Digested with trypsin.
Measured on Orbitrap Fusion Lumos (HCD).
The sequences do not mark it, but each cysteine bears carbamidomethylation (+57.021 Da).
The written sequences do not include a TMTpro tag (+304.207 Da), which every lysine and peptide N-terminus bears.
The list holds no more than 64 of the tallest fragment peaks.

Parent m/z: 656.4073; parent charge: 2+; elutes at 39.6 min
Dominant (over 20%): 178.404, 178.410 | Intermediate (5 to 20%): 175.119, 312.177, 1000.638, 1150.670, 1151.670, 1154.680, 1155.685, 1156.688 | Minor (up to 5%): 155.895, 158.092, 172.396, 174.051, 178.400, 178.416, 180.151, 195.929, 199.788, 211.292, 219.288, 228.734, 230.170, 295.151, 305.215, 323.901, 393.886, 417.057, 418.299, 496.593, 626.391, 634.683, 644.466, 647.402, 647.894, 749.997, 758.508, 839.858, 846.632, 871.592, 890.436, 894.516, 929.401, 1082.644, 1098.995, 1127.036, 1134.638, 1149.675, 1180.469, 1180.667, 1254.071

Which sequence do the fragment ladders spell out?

Charge 2+ and m/z 656.4073 put the neutral mass of the precursor at 1310.800 Da.

Starting from water plus a proton (19.018), the y series reads from the C-terminus:
y1 175.119: +156.101 = R
y2 312.177: +137.058 = H
y ion 894.516: +582.339 = an open gap
Delta (MH+ - last y): 417.29 = L/I with the terminal +304.21

b ions read from the N-terminal end; the starting point is a proton (1.007):
b1 418.299: +417.292 = L/I with the terminal +304.21
b3 644.466: +226.167 = perhaps L/I + L/I
b4 758.508: +114.042 = N
b5 871.592: +113.084 = L/I
b6 1000.638: +129.046 = E
Final b -> MH+ less water: 293.16 = maybe H + R; order not shown

The steps fix L{226.167}NLEHR, where a mass stands for residues that they leave open. Any L could be I.

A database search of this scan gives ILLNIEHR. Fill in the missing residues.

226.167 Da is LL, whose residues add up to 226.168.
Calculated mass 1310.800 Da; observed 1310.800 Da.

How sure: 0.98
Marked peaks: 175.119 is y_1, 312.177 is y_2, 894.516 is y_7, 418.299 is b_1, 644.466 is b_3, 758.508 is b_4, 871.592 is b_5, 1000.638 is b_6, 158.092 is y_1-NH3, 295.151 is y_2-NH3, 647.402 is precursor-H2O^2+, 647.894 is precursor-NH3^2+, 305.215 is whole tag